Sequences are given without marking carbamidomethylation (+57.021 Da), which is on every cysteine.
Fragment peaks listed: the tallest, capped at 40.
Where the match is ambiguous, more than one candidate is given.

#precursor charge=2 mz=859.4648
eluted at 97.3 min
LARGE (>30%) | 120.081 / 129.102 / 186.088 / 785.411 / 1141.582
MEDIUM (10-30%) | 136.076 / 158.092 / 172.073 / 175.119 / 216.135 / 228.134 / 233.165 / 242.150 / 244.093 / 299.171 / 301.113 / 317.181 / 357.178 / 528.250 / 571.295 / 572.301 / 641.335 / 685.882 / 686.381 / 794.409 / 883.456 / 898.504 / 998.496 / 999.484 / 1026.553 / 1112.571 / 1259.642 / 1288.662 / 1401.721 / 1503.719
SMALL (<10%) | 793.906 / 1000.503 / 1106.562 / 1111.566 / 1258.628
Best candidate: SKLDQGGVIQDFINAL - almost certain, 99%
Modifications: none
Molecular formula: C76H124N20O25
Intensity explained: 62%
Residues the ladder does not order: S1-K2, L3-Q5, G6-V8, N14-A15
Peaks accounted for: 120.081 [F immonium]; 158.092 [int QG-CO]; 186.088 [int QG]; 216.135 [b2]; 228.134 [int IN]; 242.150 [int IQ]; 244.093 [int DQ]; 299.171 [y3-H2O]; 301.113 [int DQG]; 317.181 [y3]; 357.178 [int LDQ]; 571.295 [b11²⁺]; 572.301 [b5]; 785.411 [b8]; 793.906 [b15²⁺]; 794.409 [b15²⁺ iso1]; 898.504 [b9]; 1026.553 [b10]; 1141.582 [b11]; 1288.662 [b12]; 1401.721 [b13]

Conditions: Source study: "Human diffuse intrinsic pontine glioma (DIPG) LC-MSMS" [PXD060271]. Source organism: Homo sapiens. The study examines how H3.3K27M oncohistones drive CREB5/ID1 expression to sustain stem-like states in diffuse intrinsic pontine glioma (DIPG) cells, and how CREB5 works with the chromatin remodeler BRG1. This dataset is an anti-Flag immunoprecipitation mass spectrometry experiment in DIPG cells, comparing a Flag-tagged bait with an empty vector control. Digested with trypsin. MS/MS on Q Exactive HF, fragmentation by HCD.